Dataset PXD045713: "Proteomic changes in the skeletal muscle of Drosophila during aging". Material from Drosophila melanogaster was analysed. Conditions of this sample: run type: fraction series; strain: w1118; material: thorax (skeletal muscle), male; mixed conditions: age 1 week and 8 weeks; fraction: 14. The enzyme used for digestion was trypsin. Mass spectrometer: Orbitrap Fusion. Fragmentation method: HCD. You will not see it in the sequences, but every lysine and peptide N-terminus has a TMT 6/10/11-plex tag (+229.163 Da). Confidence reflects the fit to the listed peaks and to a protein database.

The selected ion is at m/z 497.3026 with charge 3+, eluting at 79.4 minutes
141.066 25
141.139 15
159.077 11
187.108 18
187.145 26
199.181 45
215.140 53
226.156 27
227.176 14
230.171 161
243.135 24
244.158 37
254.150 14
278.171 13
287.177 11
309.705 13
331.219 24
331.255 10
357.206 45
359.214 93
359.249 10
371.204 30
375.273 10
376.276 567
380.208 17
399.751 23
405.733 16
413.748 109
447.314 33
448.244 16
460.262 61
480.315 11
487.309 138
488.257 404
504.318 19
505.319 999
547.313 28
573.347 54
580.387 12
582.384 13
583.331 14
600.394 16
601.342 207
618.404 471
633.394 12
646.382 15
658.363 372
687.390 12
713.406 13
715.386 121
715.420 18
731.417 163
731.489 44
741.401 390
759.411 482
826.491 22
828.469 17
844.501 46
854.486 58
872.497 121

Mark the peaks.
y1+ (376.276); y2+ (505.319); y3+ (618.404); y3++ (309.705); y4+ (731.489); b1+ (359.214); b2+ (488.257); b3+ (601.342); b4+ (658.363); b5+ (759.411); b6+ (872.497); y1-NH3+ (359.249); y2-H2O+ (487.309); y2-H2O++ (244.158); y3-H2O+ (600.394); b3-H2O+ (583.331); b5-H2O+ (741.401); b6-H2O+ (854.486); a1+ (331.219); a2+ (460.262); a3+ (573.347); a5+ (731.417); a6+ (844.501); internal GT-H2O (141.066); internal GT (159.077); internal TL-CO (187.145); internal LL-CO (199.181); internal TL (215.140); internal LL (227.176); internal EI (243.135); tag ion (230.171)

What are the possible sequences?
EEIGTLLEK (99%)

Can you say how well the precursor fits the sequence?
Calculated m/z 497.3008 implies an error of +3.7 ppm.